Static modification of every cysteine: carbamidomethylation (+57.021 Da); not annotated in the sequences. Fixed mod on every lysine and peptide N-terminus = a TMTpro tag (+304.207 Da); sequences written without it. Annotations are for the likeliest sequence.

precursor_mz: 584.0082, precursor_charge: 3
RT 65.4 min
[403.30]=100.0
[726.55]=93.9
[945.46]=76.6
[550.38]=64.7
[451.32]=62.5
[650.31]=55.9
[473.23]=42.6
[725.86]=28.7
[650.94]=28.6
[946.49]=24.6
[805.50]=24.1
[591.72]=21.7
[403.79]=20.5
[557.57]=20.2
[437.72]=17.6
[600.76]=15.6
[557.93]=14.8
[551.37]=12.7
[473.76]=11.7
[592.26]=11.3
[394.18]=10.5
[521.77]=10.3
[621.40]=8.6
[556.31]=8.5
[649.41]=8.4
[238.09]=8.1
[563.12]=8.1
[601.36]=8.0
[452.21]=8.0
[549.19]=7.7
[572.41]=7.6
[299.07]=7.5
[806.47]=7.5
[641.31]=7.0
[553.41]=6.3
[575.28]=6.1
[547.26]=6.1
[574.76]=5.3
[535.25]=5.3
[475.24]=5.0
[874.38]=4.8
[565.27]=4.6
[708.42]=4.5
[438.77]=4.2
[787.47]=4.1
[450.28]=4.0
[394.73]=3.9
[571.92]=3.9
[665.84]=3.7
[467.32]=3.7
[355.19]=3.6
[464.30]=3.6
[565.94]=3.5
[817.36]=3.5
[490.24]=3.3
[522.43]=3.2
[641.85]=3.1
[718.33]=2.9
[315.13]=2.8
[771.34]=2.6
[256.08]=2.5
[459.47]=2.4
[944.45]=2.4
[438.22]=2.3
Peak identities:
451.32  y1
550.38  y2
708.42  y4
805.50  y5
403.30  y5^2
467.32  y7^2
649.41  b3
817.36  b5
874.38  b6
437.72  b6^2
945.46  b7
473.23  b7^2
521.77  b8^2
565.27  b9^2
600.76  b10^2
650.31  b11^2
787.47  y5-H2O
556.31  b9-H2O^2
591.72  b10-H2O^2
621.40  y3 or a3
452.21  y1 iso1
806.47  y5 iso1
946.49  b7 iso1
Best candidate: WGTPAGAPSAVK (secure, 99%)
Formula: C68[13C]14H130N16[15N]4O21; Precursor error: -2.4 ppm; Intensity explained: 59%; Bond coverage: 8 of 11; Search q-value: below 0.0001; From protein: Beta-lactamase (KY5_2906c, A0A291Q913); Neutral mass: 1749.003 Da

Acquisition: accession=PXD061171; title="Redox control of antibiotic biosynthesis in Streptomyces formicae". The origin of the sample is Streptomyces formicae. The proteins had been digested by trypsin. The instrument was Orbitrap Eclipse, and the fragmentation method was CID. Fragments were measured at unit resolution, so match them within 0.5 m/z.